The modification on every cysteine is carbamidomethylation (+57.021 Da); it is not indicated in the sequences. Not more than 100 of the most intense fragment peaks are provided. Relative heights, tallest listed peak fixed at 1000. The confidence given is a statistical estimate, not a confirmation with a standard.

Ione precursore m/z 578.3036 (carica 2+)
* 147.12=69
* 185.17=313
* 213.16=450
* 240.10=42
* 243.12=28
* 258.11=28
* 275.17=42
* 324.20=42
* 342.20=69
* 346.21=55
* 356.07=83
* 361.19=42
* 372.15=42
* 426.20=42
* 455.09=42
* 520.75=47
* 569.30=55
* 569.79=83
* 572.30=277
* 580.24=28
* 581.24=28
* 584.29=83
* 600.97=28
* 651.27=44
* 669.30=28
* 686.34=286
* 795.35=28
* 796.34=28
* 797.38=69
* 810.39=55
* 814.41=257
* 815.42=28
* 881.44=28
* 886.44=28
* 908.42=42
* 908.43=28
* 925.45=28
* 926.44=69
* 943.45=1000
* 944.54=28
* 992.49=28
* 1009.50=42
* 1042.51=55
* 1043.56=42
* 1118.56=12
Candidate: LVEQNPEAQK, probability 0.99
Modifications: none
Chemical formula: C49H82N14O18
Mass error: -0.4 ppm
Share of listed intensity explained: 81%
Bonds covered: 8 of 9
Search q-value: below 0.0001
Measured neutral mass: 1154.593 Da
Stretches of unproven order: P6-E7
Fragment assignments: 147.12 [y1]; 185.17 [a2]; 213.16 [b2]; 240.10 [internal EQ-18]; 258.11 [internal EQ]; 275.17 [y2]; 324.20 [b3-18]; 342.20 [b3]; 346.21 [y3]; 569.30 [precursor-18^2]; 569.79 [precursor-17^2]; 572.30 [y5]; 686.34 [y6]; 797.38 [y7-17]; 810.39 [b7]; 814.41 [y7]; 881.44 [b8]; 925.45 [y8-18]; 926.44 [y8-17]; 943.45 [y8]; 992.49 [b9-17]; 1009.50 [b9]; 1042.51 [y9]

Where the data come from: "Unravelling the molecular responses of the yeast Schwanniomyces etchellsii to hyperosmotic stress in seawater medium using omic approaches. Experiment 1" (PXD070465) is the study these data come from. The sample: organism: Schwanniomyces etchellsii; strain: CECT 11406; material: yeast cells. The protease here was trypsin. Spectra from TripleTOF 6600+.